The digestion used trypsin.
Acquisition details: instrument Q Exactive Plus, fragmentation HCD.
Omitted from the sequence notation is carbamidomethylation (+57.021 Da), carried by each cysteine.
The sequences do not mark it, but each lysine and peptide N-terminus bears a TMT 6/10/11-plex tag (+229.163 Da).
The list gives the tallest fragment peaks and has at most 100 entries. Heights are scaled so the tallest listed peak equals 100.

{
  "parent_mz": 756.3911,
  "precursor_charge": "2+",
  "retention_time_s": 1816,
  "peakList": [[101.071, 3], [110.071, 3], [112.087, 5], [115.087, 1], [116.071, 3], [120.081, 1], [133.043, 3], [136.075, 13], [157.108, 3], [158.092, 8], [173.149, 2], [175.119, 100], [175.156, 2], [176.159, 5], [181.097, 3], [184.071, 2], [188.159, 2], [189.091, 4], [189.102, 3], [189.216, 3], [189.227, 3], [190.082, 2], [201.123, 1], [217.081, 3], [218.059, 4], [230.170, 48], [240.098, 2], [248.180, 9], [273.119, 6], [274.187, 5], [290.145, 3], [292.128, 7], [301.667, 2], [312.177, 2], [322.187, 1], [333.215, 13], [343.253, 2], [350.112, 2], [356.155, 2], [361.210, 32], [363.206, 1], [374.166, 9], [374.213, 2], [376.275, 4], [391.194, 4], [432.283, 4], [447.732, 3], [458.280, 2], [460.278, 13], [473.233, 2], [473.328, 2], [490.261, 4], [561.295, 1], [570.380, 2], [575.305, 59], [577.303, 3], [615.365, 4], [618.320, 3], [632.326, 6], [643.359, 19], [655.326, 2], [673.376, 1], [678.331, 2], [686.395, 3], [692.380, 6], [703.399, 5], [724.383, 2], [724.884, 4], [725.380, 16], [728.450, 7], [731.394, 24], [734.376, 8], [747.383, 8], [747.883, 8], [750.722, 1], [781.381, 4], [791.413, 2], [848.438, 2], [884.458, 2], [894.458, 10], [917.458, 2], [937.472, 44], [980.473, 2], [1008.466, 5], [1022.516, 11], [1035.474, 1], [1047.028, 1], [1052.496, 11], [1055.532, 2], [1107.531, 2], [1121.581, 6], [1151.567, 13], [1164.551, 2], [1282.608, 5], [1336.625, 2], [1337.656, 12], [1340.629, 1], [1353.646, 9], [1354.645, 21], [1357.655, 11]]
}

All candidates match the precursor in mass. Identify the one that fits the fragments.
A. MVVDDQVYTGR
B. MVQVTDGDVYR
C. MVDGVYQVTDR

MVDGVYQVTDR, option C.

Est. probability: 99%
Identified fragments:
101.071  imm. Q
112.087  imm. R-NH3
136.075  imm. Y
157.108  y1-H2O
158.092  y1-NH3
175.119  y1
201.123  int VT
217.081  int TD
230.170  tag ion
273.119  y2-NH3
290.145  y2
292.128  int YQ
333.215  a1
361.210  b1
374.166  y3-NH3
391.194  y3
432.283  a2
460.278  b2
473.233  y4-NH3
490.261  y4
575.305  b3
618.320  y5
632.326  b4
703.399  a5
731.394  b5
747.383  p-H2O++
747.883  p-H2O++ iso1
781.381  y6
894.458  b6
937.472  y8
1022.516  b7
1035.474  y9-NH3
1052.496  y9
1121.581  b8
1151.567  y10
1337.656  b10